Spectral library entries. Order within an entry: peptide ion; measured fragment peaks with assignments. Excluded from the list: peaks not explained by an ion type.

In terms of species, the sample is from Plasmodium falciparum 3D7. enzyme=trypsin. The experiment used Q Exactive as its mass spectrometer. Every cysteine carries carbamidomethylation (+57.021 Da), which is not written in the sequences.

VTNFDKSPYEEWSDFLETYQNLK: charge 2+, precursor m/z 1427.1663
[216.10, 23] internal TN
[233.13, 15] internal PY-CO
[243.11, 18] internal QN
[260.20, 15] y2+
[261.12, 12] internal PY
[262.12, 38] internal NF
[292.13, 21] internal YQ
[297.16, 37] b3-H2O+
[315.17, 44] b3+
[357.21, 27] y3-NH3+
[374.24, 51] y3+
[377.15, 42] internal NFD
[390.17, 21] internal PYE
[391.20, 15] internal FDK
[406.17, 17] internal YQN
[434.24, 32] a4+
[462.24, 18] b4+
[477.20, 11] internal SPYE
[478.19, 25] internal TNFD
[478.23, 13] internal FDKS
[484.29, 15] y4-H2O+
[502.30, 27] y4+
[519.21, 24] internal PYEE
[560.24, 15] b5-NH3+
[577.26, 44] b5+
[665.36, 40] y5+
[705.36, 24] b6+
[766.41, 60] y6+
[774.37, 21] b7-H2O+
[792.32, 11] internal PYEEWS
[792.39, 100] b7+
[895.45, 38] y7+
[1008.54, 19] y8+
[1155.60, 50] y9+
[1181.55, 14] b10+
[1270.63, 20] y10+
[1310.58, 15] b11+
[1357.67, 34] y11+
[1496.67, 12] b12+
[1543.74, 27] y12+
[1672.79, 17] y13+
[1698.71, 18] b14+
[1801.82, 13] y14+
[1964.89, 13] y15+
[2044.91, 14] y16-NH3+
[2061.94, 78] y16+
[2148.97, 33] y17+
How sure: 99%

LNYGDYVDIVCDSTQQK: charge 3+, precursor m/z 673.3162
[147.11, 12] y1+
[200.14, 9] a2+
[211.11, 11] b2-NH3+
[228.14, 29] b2+
[250.12, 6] internal NY-CO
[257.13, 6] internal QQ
[257.16, 12] y2-H2O+
[275.17, 14] y2+
[276.07, 19] internal CD
[278.12, 6] internal NY
[336.12, 24] internal YGD
[345.09, 5] internal CDS-H2O
[363.10, 11] internal CDS
[375.14, 6] internal VCD
[378.17, 11] internal DYV
[385.22, 14] y3-H2O+
[391.20, 7] b3+
[403.23, 9] y3+
[450.17, 10] internal NYGD
[504.28, 17] y4+
[546.22, 10] b5-NH3+
[563.25, 11] b5+
[591.32, 34] y5+
[706.34, 40] y6+
[709.29, 15] b6-NH3+
[726.32, 13] b6+
[808.36, 8] b7-NH3+
[825.39, 5] b7+
[848.36, 9] y7-H2O+
[866.38, 100] y7+
[923.39, 8] b8-NH3+
[940.41, 25] b8+
[965.44, 34] y8+
[1193.56, 8] y10+
How sure: 90%

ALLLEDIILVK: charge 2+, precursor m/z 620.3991
[86.10, 100] immonium L/I
[102.05, 1] immonium E
[129.10, 7] y1-H2O+
[130.09, 6] y1-NH3+
[147.11, 13] y1+
[157.13, 59] a2+
[185.13, 53] b2+
[185.16, 2] internal LV-CO
[199.18, 23] internal LL-CO
[201.12, 2] internal DI-CO
[213.16, 1] internal LV
[215.14, 2] internal LE-CO
[227.18, 15] internal LL
[229.12, 3] internal DI
[243.13, 3] internal LE
[245.08, 4] internal ED
[246.18, 8] y2+
[298.21, 17] b3+
[326.24, 1] internal ILV
[340.15, 2] internal LED-H2O
[340.26, 3] internal LLL
[342.20, 7] internal DII
[356.22, 1] internal LLE
[358.16, 17] internal LED
[359.27, 12] y3+
[455.29, 5] internal DIIL
[471.25, 20] internal LLED
[472.35, 6] y4+
[585.43, 4] y5+
[700.46, 7] y6+
[811.49, 2] y7-H2O+
[829.50, 19] y7+
[942.59, 16] y8+
[1055.67, 6] y9+
How sure: 99%

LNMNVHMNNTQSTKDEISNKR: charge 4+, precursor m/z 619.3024
[175.12, 100] y1+
[200.14, 27] a2+
[211.11, 27] b2-NH3+
[228.13, 50] b2+
[360.13, 11] internal NMN
[482.22, 10] internal MNVH
[504.29, 40] y4+
[617.37, 28] y5+
[644.33, 8] y11-H2O++
[703.87, 24] y12++
[746.42, 40] y6+
[817.91, 32] y14++
[861.44, 72] y7+
[989.54, 21] y8+
[1090.59, 18] y9+
[1177.62, 36] y10+
[1765.85, 36] y15+
[1902.91, 62] y16+
How sure: 99%